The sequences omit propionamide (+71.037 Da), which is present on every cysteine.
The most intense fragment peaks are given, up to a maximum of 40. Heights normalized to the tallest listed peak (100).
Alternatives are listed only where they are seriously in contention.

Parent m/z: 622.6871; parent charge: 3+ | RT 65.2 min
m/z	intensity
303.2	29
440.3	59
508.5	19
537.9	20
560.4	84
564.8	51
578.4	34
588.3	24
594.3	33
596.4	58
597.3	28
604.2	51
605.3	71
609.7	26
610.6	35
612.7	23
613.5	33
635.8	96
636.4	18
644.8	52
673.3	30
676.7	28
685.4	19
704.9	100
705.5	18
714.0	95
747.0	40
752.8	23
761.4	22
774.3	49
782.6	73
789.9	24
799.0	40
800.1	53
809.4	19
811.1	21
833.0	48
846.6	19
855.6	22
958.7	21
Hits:
1) GVLGIGVPQVTATIDAAGAR (very likely)
Mods: none
Molecular formula: C81H140N24O26
Precursor mass error: +1.3 ppm
Bonds covered: 11 of 19
Peak labels: [(635.8, "y13^2"), (714.0, "y15^2"), (560.4, "y6"), (782.6, "b17^2"), (440.3, "b5"), (596.4, "b7"), (774.3, "y8"), (799.0, "y17^2"), (747.0, "b16^2"), (578.4, "b7-18 or y12-18^2"), (673.3, "y7"), (303.2, "y3"), (588.3, "b13-18^2"), (789.9, "y17-18^2"), (761.4, "y16-18^2"), (855.6, "y18^2"), (811.1, "b18^2"), (537.9, "b12-18^2"), (846.6, "b19^2 or y18-18^2"), (685.4, "y14^2")]

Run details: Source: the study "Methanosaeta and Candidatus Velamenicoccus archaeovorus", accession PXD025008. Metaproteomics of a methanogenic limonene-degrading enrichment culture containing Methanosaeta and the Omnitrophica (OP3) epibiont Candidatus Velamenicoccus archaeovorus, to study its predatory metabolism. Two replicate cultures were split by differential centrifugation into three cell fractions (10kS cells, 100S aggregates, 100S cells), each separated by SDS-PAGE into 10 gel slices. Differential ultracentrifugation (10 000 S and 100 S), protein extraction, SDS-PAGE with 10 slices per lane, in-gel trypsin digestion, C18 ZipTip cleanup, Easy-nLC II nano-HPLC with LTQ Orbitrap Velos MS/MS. Recorded for this sample: run type: fraction series; organism: Methanosaeta and Candidatus Velamenicoccus archaeovorus (enrichment culture); material: cells; medium: methanogenic medium with limonene as carbon source; extract: 10 000 S pellet (10kS cells); fraction: gel slice 10. Proteins were digested with trypsin. Measured on LTQ Orbitrap Velos (CID). Fragments were measured at unit resolution, so match them within 0.5 m/z.